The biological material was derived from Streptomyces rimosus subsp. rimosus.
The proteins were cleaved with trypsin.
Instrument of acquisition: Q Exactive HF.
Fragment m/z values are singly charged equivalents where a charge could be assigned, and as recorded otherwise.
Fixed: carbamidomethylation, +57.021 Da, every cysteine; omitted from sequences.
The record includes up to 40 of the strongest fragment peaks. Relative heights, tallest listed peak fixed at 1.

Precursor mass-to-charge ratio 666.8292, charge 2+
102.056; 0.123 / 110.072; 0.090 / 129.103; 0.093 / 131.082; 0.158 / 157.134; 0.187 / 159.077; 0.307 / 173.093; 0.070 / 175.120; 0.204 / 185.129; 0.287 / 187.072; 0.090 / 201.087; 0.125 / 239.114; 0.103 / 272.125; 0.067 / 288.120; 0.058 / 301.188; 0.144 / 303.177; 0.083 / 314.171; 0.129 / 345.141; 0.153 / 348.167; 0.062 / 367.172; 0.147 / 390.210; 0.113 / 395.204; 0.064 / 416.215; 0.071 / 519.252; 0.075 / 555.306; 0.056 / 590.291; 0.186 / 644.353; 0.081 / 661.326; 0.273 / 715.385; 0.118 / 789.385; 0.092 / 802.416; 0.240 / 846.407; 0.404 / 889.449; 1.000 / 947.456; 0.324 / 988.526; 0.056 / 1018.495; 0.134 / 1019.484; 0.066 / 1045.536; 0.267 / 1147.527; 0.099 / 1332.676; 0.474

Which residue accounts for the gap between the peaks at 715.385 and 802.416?
Gap 87.031: serine (S), residue mass 87.032.

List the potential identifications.
1. SAEGVSSANNIQR: 99%

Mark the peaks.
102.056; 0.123 Imm-E / 110.072; 0.090 ? / 129.103; 0.093 ? / 131.082; 0.158 a2 / 157.134; 0.187 ? / 159.077; 0.307 b2 / 173.093; 0.070 ? / 175.120; 0.204 y1 / 185.129; 0.287 ? / 187.072; 0.090 ? / 201.087; 0.125 ? / 239.114; 0.103 ? / 272.125; 0.067 ? / 288.120; 0.058 b3 / 301.188; 0.144 ? / 303.177; 0.083 y2 / 314.171; 0.129 ? / 345.141; 0.153 b4 / 348.167; 0.062 ? / 367.172; 0.147 ? / 390.210; 0.113 ? / 395.204; 0.064 ? / 416.215; 0.071 ? / 519.252; 0.075 ? / 555.306; 0.056 ? / 590.291; 0.186 ? / 644.353; 0.081 y5 / 661.326; 0.273 ? / 715.385; 0.118 y6 / 789.385; 0.092 ? / 802.416; 0.240 y7 / 846.407; 0.404 ? / 889.449; 1.000 y8 / 947.456; 0.324 ? / 988.526; 0.056 y9 / 1018.495; 0.134 ? / 1019.484; 0.066 ? / 1045.536; 0.267 y10 / 1147.527; 0.099 ? / 1332.676; 0.474 ?
Looks chimeric with: LAEATGQAAESAGR, charge 2, m/z 666.33; its peaks: b2 185.129, b3 314.171, y4 390.210, y5 519.252, y6 590.291, y7 661.326, y8 789.385, y9 846.407, y10 947.456, y11 1018.495